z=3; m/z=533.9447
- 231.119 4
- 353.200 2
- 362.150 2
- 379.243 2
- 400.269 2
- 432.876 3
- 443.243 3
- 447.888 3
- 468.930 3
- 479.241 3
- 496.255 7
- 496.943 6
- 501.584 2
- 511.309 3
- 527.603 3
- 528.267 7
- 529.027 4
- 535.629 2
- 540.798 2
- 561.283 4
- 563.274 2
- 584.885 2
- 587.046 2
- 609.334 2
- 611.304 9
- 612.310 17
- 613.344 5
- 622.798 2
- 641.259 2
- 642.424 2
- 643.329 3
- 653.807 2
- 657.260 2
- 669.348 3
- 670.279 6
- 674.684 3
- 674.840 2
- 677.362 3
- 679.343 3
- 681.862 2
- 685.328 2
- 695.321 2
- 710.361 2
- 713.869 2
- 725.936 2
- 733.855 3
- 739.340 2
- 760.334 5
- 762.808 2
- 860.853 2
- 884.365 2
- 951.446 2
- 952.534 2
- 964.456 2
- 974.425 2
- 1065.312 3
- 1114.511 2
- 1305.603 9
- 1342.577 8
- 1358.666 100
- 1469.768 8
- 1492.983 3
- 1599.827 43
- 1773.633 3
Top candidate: LKHTENTFSRPGGR
Confidence: weak, 60%
Could also be: n/a
Observed mass: 1598.812 Da
Assignments: 379.243 = b3, 496.255 = y9²⁺, 528.267 = precursor-NH3³⁺, 609.334 = b5, 611.304 = y11²⁺, 612.310 = y6-NH3, 1358.666 = y12, 1599.827 = precursor

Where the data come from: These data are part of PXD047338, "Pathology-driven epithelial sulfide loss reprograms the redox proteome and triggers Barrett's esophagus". The sample originates from Homo sapiens. Sample details: material: esophageal biopsy. Proteins were cut into peptides with trypsin. Measured on timsTOF Pro 2.